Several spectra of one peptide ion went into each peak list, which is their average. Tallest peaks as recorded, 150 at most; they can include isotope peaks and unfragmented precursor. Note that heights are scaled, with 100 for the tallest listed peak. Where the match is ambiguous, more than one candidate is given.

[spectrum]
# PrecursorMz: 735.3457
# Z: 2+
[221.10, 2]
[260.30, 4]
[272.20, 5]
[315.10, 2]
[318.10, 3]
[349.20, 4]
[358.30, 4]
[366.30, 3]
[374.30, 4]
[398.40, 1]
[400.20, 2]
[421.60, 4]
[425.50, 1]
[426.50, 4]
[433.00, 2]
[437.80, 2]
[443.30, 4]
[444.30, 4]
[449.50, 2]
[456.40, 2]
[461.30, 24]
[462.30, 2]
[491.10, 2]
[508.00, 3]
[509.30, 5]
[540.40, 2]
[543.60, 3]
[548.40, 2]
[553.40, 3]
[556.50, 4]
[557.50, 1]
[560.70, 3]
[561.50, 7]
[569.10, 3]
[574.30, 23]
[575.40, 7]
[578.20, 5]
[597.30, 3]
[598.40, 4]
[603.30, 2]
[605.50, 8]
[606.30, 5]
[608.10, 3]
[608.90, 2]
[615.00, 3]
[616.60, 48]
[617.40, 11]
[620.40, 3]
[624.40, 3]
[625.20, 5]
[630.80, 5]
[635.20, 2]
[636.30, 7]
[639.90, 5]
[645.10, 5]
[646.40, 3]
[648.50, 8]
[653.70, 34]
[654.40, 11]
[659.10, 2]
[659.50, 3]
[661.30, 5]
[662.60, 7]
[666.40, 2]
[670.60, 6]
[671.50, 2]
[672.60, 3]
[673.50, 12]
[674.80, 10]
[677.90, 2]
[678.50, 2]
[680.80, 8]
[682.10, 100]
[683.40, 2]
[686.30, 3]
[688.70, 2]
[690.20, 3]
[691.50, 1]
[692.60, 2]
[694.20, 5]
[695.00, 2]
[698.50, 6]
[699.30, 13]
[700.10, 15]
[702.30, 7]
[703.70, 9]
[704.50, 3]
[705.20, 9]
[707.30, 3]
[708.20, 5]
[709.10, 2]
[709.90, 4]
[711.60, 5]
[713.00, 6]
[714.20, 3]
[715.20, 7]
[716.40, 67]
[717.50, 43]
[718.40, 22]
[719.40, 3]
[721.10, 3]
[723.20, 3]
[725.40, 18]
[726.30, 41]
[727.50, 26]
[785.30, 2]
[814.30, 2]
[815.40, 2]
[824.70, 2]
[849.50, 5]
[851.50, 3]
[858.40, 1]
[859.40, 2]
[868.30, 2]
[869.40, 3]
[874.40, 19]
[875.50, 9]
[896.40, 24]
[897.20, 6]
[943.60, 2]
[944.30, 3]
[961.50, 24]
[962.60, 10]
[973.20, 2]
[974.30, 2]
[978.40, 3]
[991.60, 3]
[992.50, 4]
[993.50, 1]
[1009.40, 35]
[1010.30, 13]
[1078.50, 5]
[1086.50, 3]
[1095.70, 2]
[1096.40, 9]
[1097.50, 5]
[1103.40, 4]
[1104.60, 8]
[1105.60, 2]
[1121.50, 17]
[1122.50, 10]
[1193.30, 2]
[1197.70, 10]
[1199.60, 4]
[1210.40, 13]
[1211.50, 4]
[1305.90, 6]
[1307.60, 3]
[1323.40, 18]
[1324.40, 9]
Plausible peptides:
* YGQC(cam)SHYLSNLK - 99%
Modifications: carbamidomethylation on C4 | Molecular formula: C64H96N18O20S | Monoisotopic mass: 1468.6769 Da | Intensity explained: 33% | Protein match: Probable sulfite reductase [NADPH] flavoprotein component (SPCC584.01c, Q09878) | Residues: 824-835
Fragment annotation:
b2	221.10
y2	260.30
b3	349.20
y3	374.30
y4	461.30
y4 isotope	462.30
y5	574.30
y5 isotope	575.40
b5-H2O	578.20
y11++	653.70
a6	705.20
b6-H2O	715.20
p-H2O++	726.30
y7	874.40
y7 isotope	875.50
b7	896.40
y8	961.50
y8 isotope	962.60
b8	1009.40
b8 isotope	1010.30
b9-H2O	1078.50
b9	1096.40
b9 isotope	1097.50
y9	1121.50
y9 isotope	1122.50
b10	1210.40
b10 isotope	1211.50
b11	1323.40
b11 isotope	1324.40

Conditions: Origin (species): Schizosaccharomyces pombe. Which fragmentation method? CID. Low-resolution MS/MS; allow 0.5 m/z on fragment masses.